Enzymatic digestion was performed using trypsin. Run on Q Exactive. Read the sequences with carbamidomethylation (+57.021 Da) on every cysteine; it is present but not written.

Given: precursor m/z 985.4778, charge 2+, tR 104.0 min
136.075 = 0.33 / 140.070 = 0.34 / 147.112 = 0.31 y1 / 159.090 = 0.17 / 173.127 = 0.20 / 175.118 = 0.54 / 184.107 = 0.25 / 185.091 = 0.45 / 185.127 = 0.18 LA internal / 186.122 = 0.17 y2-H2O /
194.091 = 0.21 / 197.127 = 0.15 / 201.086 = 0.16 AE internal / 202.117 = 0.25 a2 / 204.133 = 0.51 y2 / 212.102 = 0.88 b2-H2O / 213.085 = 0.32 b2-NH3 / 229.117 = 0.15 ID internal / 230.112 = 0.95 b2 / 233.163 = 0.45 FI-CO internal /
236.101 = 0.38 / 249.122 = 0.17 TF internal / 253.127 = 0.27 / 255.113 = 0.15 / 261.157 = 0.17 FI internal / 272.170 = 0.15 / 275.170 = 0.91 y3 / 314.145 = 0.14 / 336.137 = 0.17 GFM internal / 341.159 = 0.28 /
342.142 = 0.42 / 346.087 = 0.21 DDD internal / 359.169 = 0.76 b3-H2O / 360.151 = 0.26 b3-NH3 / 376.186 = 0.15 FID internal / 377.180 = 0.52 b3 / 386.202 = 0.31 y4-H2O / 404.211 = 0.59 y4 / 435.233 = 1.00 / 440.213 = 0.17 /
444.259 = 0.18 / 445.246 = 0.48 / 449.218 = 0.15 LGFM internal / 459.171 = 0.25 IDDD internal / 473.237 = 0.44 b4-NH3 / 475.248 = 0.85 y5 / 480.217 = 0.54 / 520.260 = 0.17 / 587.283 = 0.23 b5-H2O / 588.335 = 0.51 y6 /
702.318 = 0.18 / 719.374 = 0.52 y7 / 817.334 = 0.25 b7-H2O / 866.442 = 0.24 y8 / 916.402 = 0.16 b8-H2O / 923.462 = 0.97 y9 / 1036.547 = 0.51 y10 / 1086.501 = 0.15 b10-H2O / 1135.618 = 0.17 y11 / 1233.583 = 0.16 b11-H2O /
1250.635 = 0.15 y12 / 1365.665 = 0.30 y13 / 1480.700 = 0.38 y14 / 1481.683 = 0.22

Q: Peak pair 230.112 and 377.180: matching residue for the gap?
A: Taking the difference yields 147.068, in agreement with phenylalanine (F), residue mass 147.068.

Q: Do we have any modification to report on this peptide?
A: No, nothing to report.

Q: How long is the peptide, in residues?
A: 18 residues long.

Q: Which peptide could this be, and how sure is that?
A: QTFIDDDVLGFMLAEAGK (0.99)